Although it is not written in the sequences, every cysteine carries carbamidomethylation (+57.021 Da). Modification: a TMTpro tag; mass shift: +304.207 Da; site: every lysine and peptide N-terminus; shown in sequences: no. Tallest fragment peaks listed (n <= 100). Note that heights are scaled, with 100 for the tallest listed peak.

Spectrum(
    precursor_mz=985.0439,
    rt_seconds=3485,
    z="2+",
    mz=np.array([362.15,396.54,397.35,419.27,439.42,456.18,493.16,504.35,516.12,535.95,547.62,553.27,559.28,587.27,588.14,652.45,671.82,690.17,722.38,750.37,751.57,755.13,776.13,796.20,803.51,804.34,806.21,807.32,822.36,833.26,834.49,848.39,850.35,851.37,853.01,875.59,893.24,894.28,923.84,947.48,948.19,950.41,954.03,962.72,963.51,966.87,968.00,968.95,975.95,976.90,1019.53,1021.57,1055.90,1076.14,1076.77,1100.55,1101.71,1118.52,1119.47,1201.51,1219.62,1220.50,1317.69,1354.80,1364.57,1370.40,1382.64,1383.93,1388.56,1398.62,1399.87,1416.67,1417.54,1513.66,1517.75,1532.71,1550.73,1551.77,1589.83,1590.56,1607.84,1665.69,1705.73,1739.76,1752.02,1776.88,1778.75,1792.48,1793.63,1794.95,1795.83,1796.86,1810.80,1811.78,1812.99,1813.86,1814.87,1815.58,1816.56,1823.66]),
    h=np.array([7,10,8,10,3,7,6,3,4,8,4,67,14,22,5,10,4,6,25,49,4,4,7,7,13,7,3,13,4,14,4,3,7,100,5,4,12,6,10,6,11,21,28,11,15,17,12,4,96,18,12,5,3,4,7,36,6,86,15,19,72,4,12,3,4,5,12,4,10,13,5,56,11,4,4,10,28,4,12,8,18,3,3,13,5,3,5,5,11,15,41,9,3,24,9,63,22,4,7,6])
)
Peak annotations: 456.18 = y4, 553.27 = y5, 652.45 = y6, 950.41 = y9, 1021.57 = y10, 1118.52 = y11, 1219.62 = y12, 1382.64 = y13, 1550.73 = y15, 1607.84 = y16, 362.15 = b1, 419.27 = b2, 516.12 = b3, 587.27 = b4, 750.37 = b5, 851.37 = b6, 1019.53 = b8, 1317.69 = b11, 1416.67 = b12, 1513.66 = b13, 1794.95 = b16, 1201.51 = y12-H2O, 1364.57 = y13-H2O, 1532.71 = y15-H2O, 1589.83 = y16-H2O, 833.26 = b6-H2O, 1398.62 = b12-H2O, 1776.88 = b16-H2O, 559.28 = a4, 722.38 = a5, 975.95 = precursor-H2O^2, 588.14 = b4 13C, 751.57 = b5 13C, 1119.47 = y11 13C, 1220.50 = y12 13C, 1417.54 = b12 13C, 1551.77 = y15 13C
Peptide call: GGPAYTPAGP[Oxidation]QVPPLAR (0.70)
Precursor neutral mass: 1968.073 Da

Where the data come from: The sample was obtained from Homo sapiens. Protease: trypsin. The instrument was Orbitrap Fusion Lumos, and the fragmentation method was CID. Fragment masses are of low resolution, good to about 0.5 m/z.